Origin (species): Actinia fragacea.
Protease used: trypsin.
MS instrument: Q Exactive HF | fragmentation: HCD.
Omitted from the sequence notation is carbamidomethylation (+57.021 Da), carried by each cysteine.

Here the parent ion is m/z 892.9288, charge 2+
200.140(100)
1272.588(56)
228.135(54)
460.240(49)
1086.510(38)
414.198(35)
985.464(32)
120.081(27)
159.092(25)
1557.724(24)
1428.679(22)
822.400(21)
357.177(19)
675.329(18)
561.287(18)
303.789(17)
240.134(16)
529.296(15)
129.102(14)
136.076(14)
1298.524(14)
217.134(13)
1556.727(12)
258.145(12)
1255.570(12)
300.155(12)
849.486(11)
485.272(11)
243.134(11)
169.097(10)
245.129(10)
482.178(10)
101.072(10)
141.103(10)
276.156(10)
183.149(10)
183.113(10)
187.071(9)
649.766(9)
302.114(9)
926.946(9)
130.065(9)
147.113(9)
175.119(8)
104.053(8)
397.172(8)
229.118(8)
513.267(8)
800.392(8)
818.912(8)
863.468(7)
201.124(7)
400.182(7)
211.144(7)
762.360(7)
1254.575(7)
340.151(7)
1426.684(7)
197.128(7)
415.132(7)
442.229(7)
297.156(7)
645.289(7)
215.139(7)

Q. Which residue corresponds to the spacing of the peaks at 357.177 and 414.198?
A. The observed gap, 57.021, agrees with the residue mass of glycine (G), 57.021.

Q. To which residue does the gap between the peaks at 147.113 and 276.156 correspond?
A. It works out to 129.043, which fits glutamate (E) (residue mass 129.043).

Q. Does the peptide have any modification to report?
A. No, nothing to report.

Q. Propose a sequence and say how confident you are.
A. NIEGVWTYFNTPSEK
Estimated probability: 99%

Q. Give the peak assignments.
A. 120.081 = imm F, 129.102 = y1-H2O, 136.076 = imm Y, 147.113 = y1, 159.092 = imm W, 187.071 = int EG, 200.140 = a2, 215.139 = int IE-CO, 228.135 = b2, 243.134 = int IE, 258.145 = y2-H2O, 276.156 = y2, 300.155 = int IEG, 340.151 = b3-NH3, 357.177 = b3, 397.172 = b4-NH3, 400.182 = int NTPS, 414.198 = b4, 442.229 = y4-H2O, 460.240 = y4, 485.272 = a5, 513.267 = b5, 561.287 = y5, 675.329 = y6, 800.392 = b7, 822.400 = y7, 985.464 = y8, 1086.510 = y9, 1254.575 = y10-H2O, 1255.570 = y10-NH3, 1272.588 = y10, 1428.679 = y12, 1557.724 = y13